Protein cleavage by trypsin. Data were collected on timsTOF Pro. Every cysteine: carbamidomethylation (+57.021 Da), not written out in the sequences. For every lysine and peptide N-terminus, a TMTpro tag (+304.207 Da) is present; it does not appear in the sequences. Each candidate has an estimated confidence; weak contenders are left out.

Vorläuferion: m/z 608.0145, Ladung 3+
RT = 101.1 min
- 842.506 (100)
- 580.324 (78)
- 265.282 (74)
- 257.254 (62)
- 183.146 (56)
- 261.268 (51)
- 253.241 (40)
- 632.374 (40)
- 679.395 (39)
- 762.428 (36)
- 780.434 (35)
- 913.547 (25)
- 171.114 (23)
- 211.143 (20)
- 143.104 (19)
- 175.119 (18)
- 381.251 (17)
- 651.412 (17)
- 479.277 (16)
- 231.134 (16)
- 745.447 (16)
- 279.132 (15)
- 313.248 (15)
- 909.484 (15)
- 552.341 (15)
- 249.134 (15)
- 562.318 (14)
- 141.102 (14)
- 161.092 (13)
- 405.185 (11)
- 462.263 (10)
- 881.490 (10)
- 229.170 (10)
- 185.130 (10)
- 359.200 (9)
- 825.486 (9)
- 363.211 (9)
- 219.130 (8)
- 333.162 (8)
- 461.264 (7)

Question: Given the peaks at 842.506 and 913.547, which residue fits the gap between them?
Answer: For a gap of 71.041, the match is alanine (A), with residue mass 71.037.

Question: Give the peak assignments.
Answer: AV internal at 171.114, y1+ at 175.119, PI internal at 211.143, PIAV internal at 381.251, b2-H2O+ at 461.264, y4+ at 462.263, b2+ at 479.277, a3+ at 552.341, b3-H2O+ at 562.318, b3+ at 580.324, y6+ at 632.374, b4+ at 679.395, y7+ at 745.447, b5-H2O+ at 762.428, b5+ at 780.434, y8-NH3+ at 825.486, y8+ at 842.506, a6+ at 881.490, b6+ at 909.484, y9+ at 913.547

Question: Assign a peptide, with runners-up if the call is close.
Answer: {"SSTVTEAPIAVVTSR": 0.99}

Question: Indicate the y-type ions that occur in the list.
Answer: y1, y4, y6, y7, y8 and y9.

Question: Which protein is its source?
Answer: Serine/threonine-protein kinase Nek9 (Nek9, A0A8C2QLT0), residues 330 to 344 (other genes whose proteins hold it: 1).

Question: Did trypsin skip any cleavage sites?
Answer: No, none.